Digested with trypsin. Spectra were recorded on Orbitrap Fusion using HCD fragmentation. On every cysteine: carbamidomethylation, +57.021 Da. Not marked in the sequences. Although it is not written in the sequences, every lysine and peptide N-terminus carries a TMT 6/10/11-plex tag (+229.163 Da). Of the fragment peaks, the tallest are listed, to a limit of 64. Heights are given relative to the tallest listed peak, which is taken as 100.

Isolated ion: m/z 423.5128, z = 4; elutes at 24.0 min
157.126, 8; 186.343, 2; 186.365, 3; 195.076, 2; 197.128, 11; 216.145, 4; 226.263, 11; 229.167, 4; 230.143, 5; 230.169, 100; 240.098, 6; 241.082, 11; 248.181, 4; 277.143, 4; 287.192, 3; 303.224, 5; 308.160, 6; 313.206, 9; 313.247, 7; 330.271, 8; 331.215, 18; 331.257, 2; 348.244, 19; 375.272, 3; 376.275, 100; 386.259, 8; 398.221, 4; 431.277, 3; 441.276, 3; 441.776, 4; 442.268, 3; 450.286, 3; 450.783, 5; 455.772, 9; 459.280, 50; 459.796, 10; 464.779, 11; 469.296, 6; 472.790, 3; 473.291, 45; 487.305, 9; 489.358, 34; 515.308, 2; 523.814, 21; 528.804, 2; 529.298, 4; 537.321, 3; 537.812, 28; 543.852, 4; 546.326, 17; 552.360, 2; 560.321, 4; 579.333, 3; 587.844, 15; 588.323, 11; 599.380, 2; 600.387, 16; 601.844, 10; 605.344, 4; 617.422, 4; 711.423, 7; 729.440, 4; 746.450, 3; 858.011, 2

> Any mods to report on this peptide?
The answer is no.

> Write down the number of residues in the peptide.
8 residues in total.

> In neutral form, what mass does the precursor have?
The neutral mass is 1690.022 Da, from (m/z − 1.00728) × 4.

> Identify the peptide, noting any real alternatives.
TQEKEQIK
Est. probability: 0.99

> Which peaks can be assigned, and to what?
intact tag at 230.169, a1 at 303.224, b1 at 331.215, y1 at 376.275, a2 at 431.277, b2 at 459.280, b4-NH3²⁺ at 464.779, EK-H2O internal at 469.296, b4²⁺ at 473.291, EK internal at 487.305, y2 at 489.358, b5-H2O²⁺ at 528.804, b5-NH3²⁺ at 529.298, b5²⁺ at 537.812, y5-NH3²⁺ at 543.852, y5²⁺ at 552.360, a3 at 560.321, b3 at 588.323, y3-NH3 at 600.387, b6²⁺ at 601.844, y3 at 617.422, y4-NH3 at 729.440, y4 at 746.450

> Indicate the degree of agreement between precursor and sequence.
-0.8 ppm, based on a calculated m/z of 423.5131.

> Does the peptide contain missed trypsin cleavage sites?
Number missed: 1, directly after K4.